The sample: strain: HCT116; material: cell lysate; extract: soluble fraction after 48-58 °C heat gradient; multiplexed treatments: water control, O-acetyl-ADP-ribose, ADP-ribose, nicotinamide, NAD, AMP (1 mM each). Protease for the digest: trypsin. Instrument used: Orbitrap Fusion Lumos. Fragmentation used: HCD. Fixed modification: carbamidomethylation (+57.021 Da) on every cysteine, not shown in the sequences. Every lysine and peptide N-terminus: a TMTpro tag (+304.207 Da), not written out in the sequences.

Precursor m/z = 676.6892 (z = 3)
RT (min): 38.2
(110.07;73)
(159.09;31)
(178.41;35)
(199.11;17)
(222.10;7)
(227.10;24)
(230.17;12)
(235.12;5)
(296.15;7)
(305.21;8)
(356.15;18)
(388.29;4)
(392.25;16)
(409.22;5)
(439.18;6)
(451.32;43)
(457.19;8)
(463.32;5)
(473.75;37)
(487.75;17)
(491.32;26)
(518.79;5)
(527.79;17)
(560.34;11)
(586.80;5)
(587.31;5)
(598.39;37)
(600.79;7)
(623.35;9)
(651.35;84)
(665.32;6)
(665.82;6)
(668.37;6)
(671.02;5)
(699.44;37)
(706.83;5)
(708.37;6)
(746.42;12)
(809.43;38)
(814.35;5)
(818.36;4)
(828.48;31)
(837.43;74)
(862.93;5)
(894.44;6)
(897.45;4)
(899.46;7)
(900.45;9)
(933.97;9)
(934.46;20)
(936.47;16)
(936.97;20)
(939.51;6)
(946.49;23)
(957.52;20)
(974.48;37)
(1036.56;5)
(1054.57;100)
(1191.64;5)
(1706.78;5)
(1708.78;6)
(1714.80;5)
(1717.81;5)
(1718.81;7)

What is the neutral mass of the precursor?
It comes to 2027.046 Da, via (m/z − 1.00728) × 3.

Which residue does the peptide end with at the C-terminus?
Lysine, K.

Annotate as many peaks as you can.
{"451.32": "y1 +K", "598.39": "y2 +F", "699.44": "y3 +T", "828.48": "y4 +E", "957.52": "y5 +E", "1054.57": "y6 +P", "527.79": "y6(2+)", "1191.64": "y7 +H", "392.25": "b1 +S", "491.32": "b2 +V", "651.35": "b3 +C", "837.43": "b4 +W", "974.48": "b5 +H", "487.75": "b5(2+)", "600.79": "b7(2+) +PE", "665.32": "b8(2+) +E", "939.51": "y5-H2O", "1036.56": "y6-H2O", "518.79": "y6-H2O(2+)", "587.31": "y7-H2O(2+)", "706.83": "b9-H2O(2+)", "463.32": "a2", "623.35": "a3", "809.43": "a4", "946.49": "a5", "671.02": "parent-NH3(3+)", "199.11": "PE-CO internal", "227.10": "PE internal", "235.12": "HP internal", "356.15": "PEE internal", "457.19": "PEET internal", "110.07": "H immonium", "159.09": "W immonium", "305.21": "tag ion", "665.82": "b8(2+) isotope"}

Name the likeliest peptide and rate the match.
SVCWHPEETFK [almost certain]

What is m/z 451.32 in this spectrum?
m/z 451.32: y1, the last residue (K), charge 1+.

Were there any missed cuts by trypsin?
Missed cleavages: none.

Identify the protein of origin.
Nucleoporin Nup37 (NUP37, Q8NFH4), residues 170 to 180.